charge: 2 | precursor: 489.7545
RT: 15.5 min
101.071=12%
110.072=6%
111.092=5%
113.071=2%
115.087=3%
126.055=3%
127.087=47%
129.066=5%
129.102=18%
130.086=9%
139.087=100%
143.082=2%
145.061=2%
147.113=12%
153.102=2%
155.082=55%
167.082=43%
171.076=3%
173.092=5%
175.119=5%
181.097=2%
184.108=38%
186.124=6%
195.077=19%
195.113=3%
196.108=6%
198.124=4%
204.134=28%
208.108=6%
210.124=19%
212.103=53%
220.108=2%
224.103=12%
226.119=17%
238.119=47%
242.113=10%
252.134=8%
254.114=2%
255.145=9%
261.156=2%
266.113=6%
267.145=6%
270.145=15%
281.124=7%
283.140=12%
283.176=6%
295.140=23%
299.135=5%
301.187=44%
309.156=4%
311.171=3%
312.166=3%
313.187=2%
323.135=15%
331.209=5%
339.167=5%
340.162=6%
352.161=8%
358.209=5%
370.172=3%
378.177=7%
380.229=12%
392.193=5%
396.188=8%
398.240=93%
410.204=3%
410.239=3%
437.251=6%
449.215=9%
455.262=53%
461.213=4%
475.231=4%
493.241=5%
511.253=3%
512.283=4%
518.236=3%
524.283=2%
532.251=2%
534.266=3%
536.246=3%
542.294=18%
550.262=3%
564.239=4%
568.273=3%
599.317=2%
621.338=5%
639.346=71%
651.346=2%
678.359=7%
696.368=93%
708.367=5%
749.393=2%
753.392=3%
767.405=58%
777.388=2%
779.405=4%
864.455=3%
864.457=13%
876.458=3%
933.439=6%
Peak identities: 147.113: y1 +K; 204.134: y2 +G; 301.187: y3 +P; 398.240: y4 +P; 455.262: y5 +G; 542.294: y6 +S; 639.346: y7 +P; 696.368: y8 +G; 767.405: y9 +A; 864.457: y10 +P; 212.103: b2 +(+57.02)-GP; 283.140: b3 +A; 340.162: b4 +G; 129.102: y1-H2O; 130.086: y1-NH3; 186.124: y2-H2O; 283.176: y3-H2O; 380.229: y4-H2O; 524.283: y6-H2O; 621.338: y7-H2O; 311.171: y7-H2O(2+); 678.359: y8-H2O; 749.393: y9-H2O; 184.108: a2; 255.145: a3; 312.166: a4; 101.071: AG-CO internal; 127.087: GP-CO internal; 129.066: AG internal; 145.061: SG internal; 155.082: GP internal; 195.113: PP internal; 224.103: GPS-H2O internal; 226.119: PAG internal; 242.113: GPS internal; 252.134: GPP internal; 299.135: GPSG internal; 309.156: GPPG internal; 339.167: PSGP internal; 410.204: PAGPS internal; 493.241: PSGPPG internal
Assignment: (+57.02)-GPAGPSGPPGK (0.85)
PTMs: carbamidomethylation on the N-terminus
Elemental formula: C42H67N13O14
Calculated monoisotopic mass: 977.4930 Da
Error: +1.4 ppm
Explained intensity: 64%
Bonds covered: 10 of 10
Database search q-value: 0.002
Protein match: Collagen type III alpha 1 chain (COL3A1, A0A9L0T3T3)
Position in protein: 1137-1147
Order not fixed by the main ion series: none

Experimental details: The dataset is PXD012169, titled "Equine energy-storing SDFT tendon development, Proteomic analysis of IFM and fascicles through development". The sample material stems from Equus caballus. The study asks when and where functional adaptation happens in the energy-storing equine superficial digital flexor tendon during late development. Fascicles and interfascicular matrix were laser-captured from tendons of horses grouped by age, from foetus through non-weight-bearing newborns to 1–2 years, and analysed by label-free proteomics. Protein cleavage by trypsin. The mass spectrometer was Q Exactive.